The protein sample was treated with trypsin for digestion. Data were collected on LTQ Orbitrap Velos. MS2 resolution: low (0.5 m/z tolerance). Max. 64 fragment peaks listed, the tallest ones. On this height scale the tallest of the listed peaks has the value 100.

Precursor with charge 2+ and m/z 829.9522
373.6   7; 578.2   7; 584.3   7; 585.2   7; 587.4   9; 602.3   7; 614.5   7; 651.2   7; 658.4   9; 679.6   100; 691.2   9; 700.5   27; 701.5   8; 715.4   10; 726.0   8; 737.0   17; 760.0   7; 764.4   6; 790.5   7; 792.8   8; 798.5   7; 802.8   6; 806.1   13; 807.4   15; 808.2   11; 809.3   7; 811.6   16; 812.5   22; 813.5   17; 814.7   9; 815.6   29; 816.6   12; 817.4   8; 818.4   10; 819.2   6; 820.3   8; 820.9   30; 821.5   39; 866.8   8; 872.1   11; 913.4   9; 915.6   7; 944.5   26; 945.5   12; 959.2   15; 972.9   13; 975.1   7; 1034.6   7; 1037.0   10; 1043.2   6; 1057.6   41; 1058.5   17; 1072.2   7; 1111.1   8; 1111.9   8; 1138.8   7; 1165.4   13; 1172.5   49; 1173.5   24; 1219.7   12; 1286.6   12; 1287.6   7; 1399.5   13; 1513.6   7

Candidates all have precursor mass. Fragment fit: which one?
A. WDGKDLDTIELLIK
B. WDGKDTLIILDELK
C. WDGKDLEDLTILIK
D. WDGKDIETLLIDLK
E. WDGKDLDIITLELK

Choice C, WDGKDLEDLTILIK.

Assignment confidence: 0.99
Peak labels: b5-H2O at 584.3 | y5 at 587.4 | b5 at 602.3 | y11²⁺ at 651.2 | y12²⁺ at 679.6 | y6 at 700.5 | y6 iso1 at 701.5 | b6 at 715.4 | y13²⁺ at 737.0 | y7-NH3 at 798.5 | y7 at 815.6 | y7 iso1 at 816.6 | prec-H2O²⁺ at 820.9 | y8 at 944.5 | y8 iso1 at 945.5 | b8 at 959.2 | y9 at 1057.6 | y9 iso1 at 1058.5 | y10 at 1172.5 | b11 at 1286.6 | b11 iso1 at 1287.6 | b12 at 1399.5